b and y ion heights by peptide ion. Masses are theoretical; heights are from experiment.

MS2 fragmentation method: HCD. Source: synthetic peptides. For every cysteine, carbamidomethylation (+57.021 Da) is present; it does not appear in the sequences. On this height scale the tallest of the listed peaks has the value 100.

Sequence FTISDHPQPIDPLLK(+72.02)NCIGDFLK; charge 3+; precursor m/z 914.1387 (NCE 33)
147.113	23	y1
204.136	2	y3++
249.123	15	b2
260.197	16	y2
351.166	1	b6++
407.265	25	y3
449.239	2	b4
463.722	5	b8++
512.248	3	b9++
522.292	12	y4
564.266	2	b5
579.314	52	y5
583.797	3	y9++
626.304	7	b11++
674.830	9	b12++
692.398	28	y6
701.325	26	b6
731.372	5	b13++
798.378	3	b7
887.972	1	b15++
926.437	50	b8
1023.489	4	b9
1136.573	24	b10
1166.587	4	y9
1251.600	100	b11
1348.653	5	b12
1461.737	25	b13
1574.821	19	b14
1604.835	4	y13
1774.937	1	b15

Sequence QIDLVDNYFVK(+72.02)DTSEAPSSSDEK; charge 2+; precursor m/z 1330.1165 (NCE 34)
147.113	12	y1
242.150	13	b2
357.177	21	b3
470.261	18	b4
565.246	15	y5
652.278	12	y6
749.331	100	y7
820.368	44	y8
949.411	9	y9
1036.443	18	y10
1137.491	26	y11
1252.518	18	y12
1452.634	32	y13
1551.702	16	y14

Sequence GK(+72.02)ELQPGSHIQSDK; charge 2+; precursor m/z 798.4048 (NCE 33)
147.113	5	y1
258.145	55	b2
262.140	3	y2
349.172	7	y3
387.187	60	b3
477.230	8	y4
484.743	4	y9++
500.271	15	b4
590.314	8	y5
628.330	3	b5
727.373	4	y6
814.405	4	y7
871.427	5	y8
968.480	100	y9
1096.538	4	y10
1209.622	8	y11
1338.665	5	y12

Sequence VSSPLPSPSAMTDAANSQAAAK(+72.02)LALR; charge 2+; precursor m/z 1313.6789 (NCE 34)
175.119	53	y1
288.203	15	y2
359.240	34	y3
371.193	15	b4
472.324	30	y4
484.277	10	b5
672.440	32	y5
743.477	30	y6
814.515	23	y7
885.552	47	y8
980.002	20	y19++
1013.610	24	y9
1072.044	32	y21++
1100.642	61	y10
1214.685	65	y11
1285.722	70	y12
1356.759	100	y13
1471.786	42	y14
1572.834	90	y15
1703.875	42	y16
1774.912	18	y17
1861.944	10	y18
1958.996	41	y19

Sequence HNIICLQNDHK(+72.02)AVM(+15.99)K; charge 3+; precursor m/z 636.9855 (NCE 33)
147.113	51	y1
252.109	100	b2
294.148	53	y2
365.193	39	b3
393.217	14	y3
464.254	9	y4
478.277	42	b4
664.370	13	y5
1030.499	20	y8

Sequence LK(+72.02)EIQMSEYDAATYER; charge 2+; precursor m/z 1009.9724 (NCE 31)
175.119	62	y1
314.207	47	b2
443.250	100	b3
467.225	13	y3
556.334	17	b4
568.273	10	y4
639.310	18	y5
684.393	5	b5
710.347	7	y6
815.433	8	b6
825.374	8	y7
902.465	3	b7
1031.508	1	b8
1117.480	9	y9
1204.512	38	y10
1335.552	38	y11
1463.611	19	y12
1552.720	1	b13
1576.695	32	y13
1705.737	10	y14